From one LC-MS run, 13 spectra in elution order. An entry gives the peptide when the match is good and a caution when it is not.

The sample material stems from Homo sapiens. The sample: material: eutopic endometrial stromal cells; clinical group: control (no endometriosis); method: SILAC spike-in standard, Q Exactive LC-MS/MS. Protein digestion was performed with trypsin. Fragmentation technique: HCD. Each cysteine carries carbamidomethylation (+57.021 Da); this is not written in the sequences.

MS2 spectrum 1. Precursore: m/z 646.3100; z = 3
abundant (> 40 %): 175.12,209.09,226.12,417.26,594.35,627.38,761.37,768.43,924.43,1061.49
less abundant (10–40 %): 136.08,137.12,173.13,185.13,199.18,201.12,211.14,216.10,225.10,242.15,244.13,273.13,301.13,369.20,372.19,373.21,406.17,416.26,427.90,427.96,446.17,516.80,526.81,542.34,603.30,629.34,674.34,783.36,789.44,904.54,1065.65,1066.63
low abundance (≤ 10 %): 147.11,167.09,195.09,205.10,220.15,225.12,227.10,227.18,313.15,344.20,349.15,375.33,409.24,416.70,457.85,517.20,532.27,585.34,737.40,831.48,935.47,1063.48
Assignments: y8+ = 924.43; y7+ = 761.37; y1+ = 175.12; y9+ = 1061.49; b2-H2O+ = 226.12; b2+ = 244.13; immonium Y = 136.08; y6+ = 674.34; y14++ = 783.36; y3+ = 369.20; b3+ = 372.19; y5+ = 603.30; GYNA internal = 406.17; y4+ = 532.27; b2-NH3+ = 227.10; QGY internal = 349.15
Peptide: DKQGYNAVHYSAAYGHR (confidence 99%)
Intensity explained: 39% | Cleavages seen: 10 of 16

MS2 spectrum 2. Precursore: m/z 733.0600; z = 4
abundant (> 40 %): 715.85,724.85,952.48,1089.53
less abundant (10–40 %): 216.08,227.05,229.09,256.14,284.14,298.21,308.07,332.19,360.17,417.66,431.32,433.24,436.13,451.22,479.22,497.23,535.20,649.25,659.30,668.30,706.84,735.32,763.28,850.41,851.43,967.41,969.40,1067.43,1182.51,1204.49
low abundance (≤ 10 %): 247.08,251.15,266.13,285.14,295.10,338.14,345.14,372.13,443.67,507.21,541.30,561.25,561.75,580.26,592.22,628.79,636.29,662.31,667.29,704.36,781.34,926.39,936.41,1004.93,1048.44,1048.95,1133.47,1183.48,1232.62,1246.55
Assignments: b2+ = 308.07; y4+ = 433.24; b4+ = 535.20; b3+ = 436.13; b7+ = 763.28; y10+ = 1067.43; y11+ = 1204.49; GGN internal = 229.09; b6+ = 649.25; y17++ = 969.40; y13++ = 735.32; y3+ = 332.19; y8+ = 850.41; y5-NH3++ = 266.13; b5+ = 592.22; y19++ M+1 = 1048.95; b3-CH4SO+ = 372.13; y18++ = 1004.93; y6+ = 662.31; a4+ = 507.21; y19++ = 1048.44
Peptide: CM[Oxidation]QVGGNASASSFFHQHGCSTNDTNAK (confidence 99%)
Intensity explained: 28% | Cleavages seen: 16 of 26

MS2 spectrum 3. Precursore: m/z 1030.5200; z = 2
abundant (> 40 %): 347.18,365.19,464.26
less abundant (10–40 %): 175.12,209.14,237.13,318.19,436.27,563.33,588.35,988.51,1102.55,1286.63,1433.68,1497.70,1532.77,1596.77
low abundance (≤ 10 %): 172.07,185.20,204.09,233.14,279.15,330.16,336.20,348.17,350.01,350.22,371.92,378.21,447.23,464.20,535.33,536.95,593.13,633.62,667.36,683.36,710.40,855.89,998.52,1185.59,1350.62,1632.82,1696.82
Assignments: b3+ = 365.19; b4+ = 464.26; b3-H2O+ = 347.18; y14-CH4SO+ = 1532.77; b5+ = 563.33; HV internal = 237.13; y14+ = 1596.77; y13+ = 1497.70; y9+ = 988.51; y10+ = 1102.55; y1+ = 175.12; y12-CH4SO+ = 1286.63; y5+ = 588.35; a4+ = 436.27; HV-CO internal = 209.14; y11-CH4SO+ = 1185.59; y12+ = 1350.62; a5+ = 535.33; HVV internal = 336.20; b6+ = 710.40; prec-CH4SO++ = 998.52; b4-NH3+ = 447.23; LHV internal = 350.22; b3-NH3+ = 348.17
Peptide: NLHVVFTM[Oxidation]NPSSEGLKDR (confidence 90%)
Intensity explained: 80% | Cleavages seen: 8 of 17

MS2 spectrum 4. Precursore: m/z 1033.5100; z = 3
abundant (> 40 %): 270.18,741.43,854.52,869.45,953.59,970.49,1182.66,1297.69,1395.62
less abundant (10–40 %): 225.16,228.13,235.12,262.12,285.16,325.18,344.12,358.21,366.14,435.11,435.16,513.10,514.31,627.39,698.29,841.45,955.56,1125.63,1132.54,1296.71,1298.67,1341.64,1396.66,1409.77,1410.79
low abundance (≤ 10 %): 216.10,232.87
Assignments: b3+ = 270.18; y11+ = 1182.66; y7+ = 854.52; y6+ = 741.43; y12+ = 1297.69; y8+ = 953.59; y4+ = 514.31; y3+ = 358.21; y27++ = 1341.64; FN internal = 262.12; IN internal = 228.13; y10+ = 1125.63; y5+ = 627.39
Peptide: IGVFNTSGGSHSGQNSGTLN[Deamidated]GGDVINLRPNK (confidence 70%); IGVFN[Deamidated]TSGGSHSGQNSGTLNGGDVINLRPNK (confidence 10%); IGVFNTSGGSHSGQN[Deamidated]SGTLNGGDVINLRPNK (confidence 5%)

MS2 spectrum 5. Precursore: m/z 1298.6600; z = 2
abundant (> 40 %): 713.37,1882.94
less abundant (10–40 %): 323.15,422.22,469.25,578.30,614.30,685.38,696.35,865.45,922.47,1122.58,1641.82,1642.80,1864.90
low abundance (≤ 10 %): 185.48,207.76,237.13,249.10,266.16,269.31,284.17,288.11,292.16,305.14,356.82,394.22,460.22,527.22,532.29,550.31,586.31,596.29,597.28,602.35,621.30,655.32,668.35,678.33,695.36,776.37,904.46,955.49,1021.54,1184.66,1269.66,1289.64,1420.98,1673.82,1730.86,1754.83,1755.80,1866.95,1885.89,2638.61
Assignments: b6+ = 713.37; y19+ = 1882.94; y10+ = 922.47; a6+ = 685.38; GQH internal = 323.15; b5+ = 614.30; GQHV internal = 422.22; b6-NH3+ = 696.35; y5+ = 469.25; y16+ = 1641.82; y12+ = 1122.58; y9+ = 865.45; b6-H2O+ = 695.36; prec-NH3++ = 1289.64; y2+ = 284.17; y7+ = 655.32; y11+ = 1021.54; HV internal = 237.13; b5-H2O+ = 596.29; b5-NH3+ = 597.28; y10-H2O+ = 904.46; y4-H2O+ = 394.22; a5+ = 586.31; y2-H2O+ = 266.16; b16+ = 1730.86; y13+ = 1269.66; PFQFT internal = 621.30; b4-NH3+ = 460.22; b2+ = 292.16
Peptide: YKGQHVPGSPFQFTVGPLGEGGAHK as its M+1 isotope (confidence 90%)
Intensity explained: 80% | Cleavages seen: 12 of 24

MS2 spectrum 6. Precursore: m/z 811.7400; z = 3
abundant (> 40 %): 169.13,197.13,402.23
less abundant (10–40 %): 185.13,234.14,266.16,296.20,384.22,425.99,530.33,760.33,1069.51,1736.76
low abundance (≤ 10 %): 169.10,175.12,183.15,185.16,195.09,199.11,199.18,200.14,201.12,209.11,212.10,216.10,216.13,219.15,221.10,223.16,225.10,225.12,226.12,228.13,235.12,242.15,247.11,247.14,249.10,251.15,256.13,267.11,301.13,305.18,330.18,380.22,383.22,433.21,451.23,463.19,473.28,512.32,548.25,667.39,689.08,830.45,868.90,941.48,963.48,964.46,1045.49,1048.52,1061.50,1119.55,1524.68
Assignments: y4+ = 402.23; a2+ = 169.13; b2+ = 197.13; y17++ = 1069.51; y5+ = 530.33; HK internal = 266.16; PDERFD internal = 760.33; y2+ = 234.14; y4-H2O+ = 384.22; b3+ = 296.20; PAS internal = 256.13; y8-NH3+ = 941.48; y2-H2O+ = 216.13; y5-H2O+ = 512.32; y15++ = 963.48; PA internal = 169.10; y3+ = 305.18; y6+ = 667.39; DERF internal = 548.25; YH internal = 301.13; y7+ = 830.45
Peptide: VPVPDERFDFLCQYHKPASK (confidence 90%)
Intensity explained: 66% | Cleavages seen: 9 of 19

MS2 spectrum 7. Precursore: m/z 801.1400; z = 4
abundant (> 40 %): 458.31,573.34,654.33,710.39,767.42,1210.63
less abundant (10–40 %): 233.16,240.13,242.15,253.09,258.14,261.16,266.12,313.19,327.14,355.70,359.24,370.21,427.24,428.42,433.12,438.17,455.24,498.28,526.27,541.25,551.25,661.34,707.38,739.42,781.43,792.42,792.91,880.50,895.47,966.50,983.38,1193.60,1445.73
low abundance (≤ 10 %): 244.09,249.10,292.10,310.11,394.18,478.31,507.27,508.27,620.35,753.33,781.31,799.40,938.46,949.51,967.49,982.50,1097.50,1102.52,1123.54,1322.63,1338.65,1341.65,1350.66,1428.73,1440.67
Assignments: b11+ = 1210.63; b7+ = 767.42; y5+ = 573.34; y4+ = 458.31; y6+ = 710.39; b6+ = 654.33; a2+ = 233.16; HQ internal = 266.12; y8+ = 895.47; b8+ = 880.50; b2+ = 261.16; b5+ = 526.27; a4+ = 427.24; QL internal = 242.15; y3+ = 359.24; b4+ = 455.24; SDDD internal = 433.12; y12-NH3++ = 661.34; AQL internal = 313.19; y6++ = 355.70; y7+ = 781.43; DH internal = 253.09; a5+ = 498.28; b11-NH3+ = 1193.60; y17++ = 938.46; GHAQ internal = 394.18; GDH internal = 310.11; b5-H2O+ = 508.27; b13+ = 1440.67
Peptide: LFGHAQLIQSDDDIGDHQPFANAHDVLAR as its M+1 isotope (confidence 75%); LFGHAQLIQSDDDIGDHQ[Deamidated]PFANAHDVLAR (confidence 15%)

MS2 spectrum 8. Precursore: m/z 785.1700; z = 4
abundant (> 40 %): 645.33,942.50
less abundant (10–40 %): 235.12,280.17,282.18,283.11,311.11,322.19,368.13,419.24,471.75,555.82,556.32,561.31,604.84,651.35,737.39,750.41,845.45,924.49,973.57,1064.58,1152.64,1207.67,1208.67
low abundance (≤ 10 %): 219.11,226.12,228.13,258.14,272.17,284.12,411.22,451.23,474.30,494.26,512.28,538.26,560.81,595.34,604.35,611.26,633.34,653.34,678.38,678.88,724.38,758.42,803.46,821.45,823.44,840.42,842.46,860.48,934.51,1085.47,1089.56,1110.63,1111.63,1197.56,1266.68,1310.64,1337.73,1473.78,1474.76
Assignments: y8+ = 942.50; y5+ = 645.33; y10+ = 1152.64; b14++ = 737.39; b3+ = 322.19; PLA internal = 282.18; b6+ = 651.35; y8-H2O+ = 924.49; b7+ = 750.41; y3+ = 419.24; y8++ = 471.75; y7+ = 845.45; b10+ = 1064.58; b6-H2O+ = 633.34; b4+ = 451.23; y6+ = 758.42; b14+ = 1473.78; b5+ = 538.26; b8+ = 821.45; PLAE internal = 411.22; y2+ = 272.17; y15-H2O++ = 823.44; b16++ = 842.46; b4++ = 226.12; VAS internal = 258.14
Peptide: AHLESLVASRPSPQPLAETPIPSLPEFPR as its M+1 isotope (confidence 90%)
Intensity explained: 54% | Cleavages seen: 16 of 28

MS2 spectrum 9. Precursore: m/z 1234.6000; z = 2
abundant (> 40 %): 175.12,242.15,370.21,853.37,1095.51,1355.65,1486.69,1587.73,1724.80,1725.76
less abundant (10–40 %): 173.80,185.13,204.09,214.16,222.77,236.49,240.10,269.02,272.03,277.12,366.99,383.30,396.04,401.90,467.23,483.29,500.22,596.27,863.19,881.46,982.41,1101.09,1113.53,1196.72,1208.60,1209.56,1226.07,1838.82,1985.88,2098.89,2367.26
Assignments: y8+ = 1095.51; y12+ = 1587.73; b2+ = 242.15; b3+ = 370.21; y11+ = 1486.69; y10+ = 1355.65; y6+ = 853.37; y1+ = 175.12; y13+ = 1724.80; prec-NH3++ = 1226.07; y15+ = 1985.88; y14+ = 1838.82; b7+ = 881.46; y9+ = 1208.60; y3+ = 467.23; y4+ = 596.27; b4+ = 483.29; y7+ = 982.41; FNHT internal = 500.22; a2+ = 214.16
Peptide: LQQLFNHTMFILEQEEYQ[Deamidated]R (confidence 99%)
Intensity explained: 70% | Cleavages seen: 15 of 18

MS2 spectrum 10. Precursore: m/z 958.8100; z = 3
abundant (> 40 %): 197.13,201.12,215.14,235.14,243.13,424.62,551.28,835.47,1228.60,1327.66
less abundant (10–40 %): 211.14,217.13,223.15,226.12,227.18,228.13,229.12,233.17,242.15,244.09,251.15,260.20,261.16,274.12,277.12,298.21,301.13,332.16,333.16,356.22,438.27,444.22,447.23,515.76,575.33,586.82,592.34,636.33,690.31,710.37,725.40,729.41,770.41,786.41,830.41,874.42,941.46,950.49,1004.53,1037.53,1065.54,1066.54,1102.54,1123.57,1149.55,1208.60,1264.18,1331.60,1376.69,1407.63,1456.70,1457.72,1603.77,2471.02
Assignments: b2+ = 243.13; y9+ = 1228.60; a2+ = 215.14; y10+ = 1327.66; b10++ = 551.28; EV-CO internal = 201.12; y6+ = 835.47; y4+ = 575.33; y11+ = 1456.70; y7+ = 950.49; AVA internal = 242.15; b12++ = 636.33; FL internal = 261.16; y12+ = 1603.77; LH internal = 251.15; FL-CO internal = 233.17; FE internal = 277.12; y3+ = 438.27; b3+ = 356.22; b9++ = 515.76; b7+ = 786.41; EV internal = 229.12; HY internal = 301.13; y8+ = 1065.54; b5+ = 592.34; b6+ = 729.41; LH-CO internal = 223.15
Peptide: LELVHHGPM[Oxidation]AVAFEVYDDFLHYKK (confidence 99%)
Intensity explained: 54% | Cleavages seen: 16 of 23

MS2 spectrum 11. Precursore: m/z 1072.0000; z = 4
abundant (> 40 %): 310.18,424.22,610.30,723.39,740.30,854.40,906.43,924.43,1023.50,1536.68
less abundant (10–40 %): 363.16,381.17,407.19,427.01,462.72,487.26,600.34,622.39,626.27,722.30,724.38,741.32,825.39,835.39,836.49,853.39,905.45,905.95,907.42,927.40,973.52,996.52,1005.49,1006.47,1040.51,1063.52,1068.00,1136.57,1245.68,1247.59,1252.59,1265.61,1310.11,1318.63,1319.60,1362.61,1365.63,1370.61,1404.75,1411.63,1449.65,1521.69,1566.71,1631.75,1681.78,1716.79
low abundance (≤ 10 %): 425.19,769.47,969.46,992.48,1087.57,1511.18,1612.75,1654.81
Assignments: y4+ = 610.30; b9+ = 1023.50; b8+ = 924.43; y5+ = 723.39; y3+ = 424.22; y2+ = 310.18; b6+ = 740.30; y12+ = 1536.68; b8-H2O+ = 906.43; b7+ M+1 = 854.40; b7+ = 853.39; y9+ = 1247.59; b9-H2O+ = 1005.49; y11+ = 1449.65; y7++ = 487.26; b9-NH3+ = 1006.47; y20++ = 1252.59; y7+ = 973.52; b8-NH3+ = 907.42; b10+ = 1136.57; b3-H2O+ = 407.19; b6-H2O+ = 722.30; y13++ = 825.39; b13-NH3+ = 1521.69; b11+ = 1265.61; b22++ = 1318.63; y20+++ = 835.39; y10+ = 1362.61; y26++ = 1631.75; y21++ = 1310.11; y28++ = 1716.79; y25-NH3++ = 1566.71; b8++ = 462.72; y22-NH3++ = 1365.63; b5+ = 626.27; y8+ = 1087.57; b3+ = 425.19; b26-NH3++ = 1511.18
Peptide: HTWSNNLAVLECLQDVREPEN[Deamidated]EISSDCNHLLWNYK (confidence 80%); HTWSNNLAVLECLQDVREPENEISSDCNHLLWNYK as its M+1 isotope (confidence 10%); HTWSNNLAVLECLQ[Deamidated]DVREPENEISSDCNHLLWNYK (confidence 10%)

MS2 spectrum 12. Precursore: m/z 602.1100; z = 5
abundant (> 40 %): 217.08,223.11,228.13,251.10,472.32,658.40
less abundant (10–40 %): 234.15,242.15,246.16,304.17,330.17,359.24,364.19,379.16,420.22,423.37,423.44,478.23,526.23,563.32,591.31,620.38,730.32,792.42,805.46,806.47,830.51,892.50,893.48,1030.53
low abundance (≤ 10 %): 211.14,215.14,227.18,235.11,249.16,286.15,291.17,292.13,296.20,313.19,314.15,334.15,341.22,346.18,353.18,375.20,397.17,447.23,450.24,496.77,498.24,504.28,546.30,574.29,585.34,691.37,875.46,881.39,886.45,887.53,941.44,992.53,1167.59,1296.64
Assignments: a2+ = 223.11; b2+ = 251.10; y8+ = 893.48; y2+ = 234.15; b4+ = 478.23; b5+ = 591.31; y3+ = 420.22; y7+ = 792.42; y9+ = 1030.53; b3+ = 364.19; SEL internal = 330.17; a5+ = 563.32; b5-NH3+ = 574.29; LNI internal = 341.22; y6+ = 691.37; b3-H2O+ = 346.18; LQA internal = 313.19; YLNI internal = 504.28; y10+ = 1167.59; y8-H2O+ = 875.46; y11+ = 1296.64; y15++ = 886.45; y8++ = 447.23
Peptide: SYLNIWSELQAYIKEHHTTGLTWSK as its M+1 isotope (confidence 90%)
Intensity explained: 38% | Cleavages seen: 13 of 24

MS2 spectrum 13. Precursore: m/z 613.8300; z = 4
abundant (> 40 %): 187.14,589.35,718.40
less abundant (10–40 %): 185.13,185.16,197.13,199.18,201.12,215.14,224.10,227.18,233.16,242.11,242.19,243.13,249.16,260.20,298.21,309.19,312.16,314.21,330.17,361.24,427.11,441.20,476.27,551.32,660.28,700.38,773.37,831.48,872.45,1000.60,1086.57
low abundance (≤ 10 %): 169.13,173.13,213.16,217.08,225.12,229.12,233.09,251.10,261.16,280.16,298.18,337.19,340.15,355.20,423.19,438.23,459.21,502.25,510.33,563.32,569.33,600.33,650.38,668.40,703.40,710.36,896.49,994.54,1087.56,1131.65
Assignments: y6+ = 718.40; y5+ = 589.35; y7+ = 831.48; y4+ = 476.27; b3-H2O+ = 242.11; y6-H2O+ = 700.38; y2+ = 260.20; y3+ = 361.24; TLV internal = 314.21; LDT-H2O internal = 312.16; LDT internal = 330.17; y2-H2O+ = 242.19; ELDT internal = 459.21; b6-H2O+ = 569.33; b7-H2O+ = 668.40; b4-H2O+ = 355.20; y8+ = 994.54
Peptide: GTTITLVLKEEASDYLELDTIK (confidence 90%)
Intensity explained: 40% | Cleavages seen: 7 of 21